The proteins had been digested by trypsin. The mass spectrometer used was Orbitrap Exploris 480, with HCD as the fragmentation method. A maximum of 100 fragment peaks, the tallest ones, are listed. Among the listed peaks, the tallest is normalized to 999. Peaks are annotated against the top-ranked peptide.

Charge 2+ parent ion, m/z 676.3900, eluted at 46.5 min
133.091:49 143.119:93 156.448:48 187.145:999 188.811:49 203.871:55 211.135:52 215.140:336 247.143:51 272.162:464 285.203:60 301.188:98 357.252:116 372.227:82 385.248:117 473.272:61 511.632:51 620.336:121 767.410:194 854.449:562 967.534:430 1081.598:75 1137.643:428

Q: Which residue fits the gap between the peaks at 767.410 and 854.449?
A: A gap of 87.039 fits serine (S), residue mass 87.032.

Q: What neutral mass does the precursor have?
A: First m/z − 1.00728, then × 2: 1350.765 Da.

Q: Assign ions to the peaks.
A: 301.188 = y3 +GPK; 372.227 = y4 +A; 473.272 = y5 +T; 620.336 = y6 +F; 767.410 = y7 +F; 854.449 = y8 +S; 967.534 = y9 +L; 1137.643 = y11 +GL; 215.140 = b2 +TL; 272.162 = b3 +G; 385.248 = b4 +L; 187.145 = a2; 357.252 = a4

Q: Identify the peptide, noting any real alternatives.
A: TLGLLSFFTAGPK
Posterior probability: 0.99

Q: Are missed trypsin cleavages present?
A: No missed sites.

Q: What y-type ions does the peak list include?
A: y3, y4, y5, y6, y7, y8, y9 and y11.

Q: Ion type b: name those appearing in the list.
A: b2, b3 and b4.